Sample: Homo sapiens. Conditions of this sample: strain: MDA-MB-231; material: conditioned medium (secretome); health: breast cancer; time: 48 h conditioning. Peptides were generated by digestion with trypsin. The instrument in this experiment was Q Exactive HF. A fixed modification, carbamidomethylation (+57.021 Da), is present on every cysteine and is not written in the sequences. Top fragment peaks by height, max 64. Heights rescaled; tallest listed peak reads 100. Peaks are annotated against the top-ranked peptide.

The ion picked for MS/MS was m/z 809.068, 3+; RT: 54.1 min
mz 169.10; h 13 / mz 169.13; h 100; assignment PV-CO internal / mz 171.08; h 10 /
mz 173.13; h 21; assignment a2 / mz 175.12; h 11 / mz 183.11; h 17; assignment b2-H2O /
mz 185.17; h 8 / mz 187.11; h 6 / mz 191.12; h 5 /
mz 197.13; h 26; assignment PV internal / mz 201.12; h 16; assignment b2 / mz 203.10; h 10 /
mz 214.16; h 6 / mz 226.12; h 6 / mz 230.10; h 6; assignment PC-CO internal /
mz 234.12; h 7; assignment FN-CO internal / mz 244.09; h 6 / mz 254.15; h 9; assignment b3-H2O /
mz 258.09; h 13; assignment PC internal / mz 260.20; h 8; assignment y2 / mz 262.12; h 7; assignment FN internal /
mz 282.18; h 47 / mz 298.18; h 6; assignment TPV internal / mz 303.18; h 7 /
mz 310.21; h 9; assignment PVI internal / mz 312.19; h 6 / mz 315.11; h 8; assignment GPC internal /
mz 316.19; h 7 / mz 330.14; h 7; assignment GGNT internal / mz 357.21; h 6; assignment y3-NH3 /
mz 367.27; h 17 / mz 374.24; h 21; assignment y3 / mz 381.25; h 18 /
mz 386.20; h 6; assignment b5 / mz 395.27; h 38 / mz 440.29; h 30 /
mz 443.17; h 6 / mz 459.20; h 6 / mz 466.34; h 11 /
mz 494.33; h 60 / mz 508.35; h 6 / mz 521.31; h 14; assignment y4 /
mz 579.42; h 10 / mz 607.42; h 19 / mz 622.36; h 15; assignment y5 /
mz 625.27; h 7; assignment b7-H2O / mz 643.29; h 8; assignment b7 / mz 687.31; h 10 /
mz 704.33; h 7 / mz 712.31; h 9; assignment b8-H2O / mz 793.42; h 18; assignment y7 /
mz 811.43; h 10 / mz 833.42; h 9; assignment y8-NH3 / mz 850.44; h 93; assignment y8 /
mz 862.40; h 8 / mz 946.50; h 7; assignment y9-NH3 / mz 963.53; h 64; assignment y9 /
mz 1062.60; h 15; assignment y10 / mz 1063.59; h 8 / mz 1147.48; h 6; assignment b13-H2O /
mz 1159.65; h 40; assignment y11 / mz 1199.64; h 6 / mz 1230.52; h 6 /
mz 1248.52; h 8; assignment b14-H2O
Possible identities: {"VTAGGPCSFGSGSTPVIGGNTFNLK": "99%"}
Modifications: only the fixed ones
Elemental formula: C105H165N29O35S
Precursor neutral mass: 2424.182 Da
Stretches of unproven order: V1-T2, A3-G5, P6-C7, S8-T14, G19-N20, L24-K25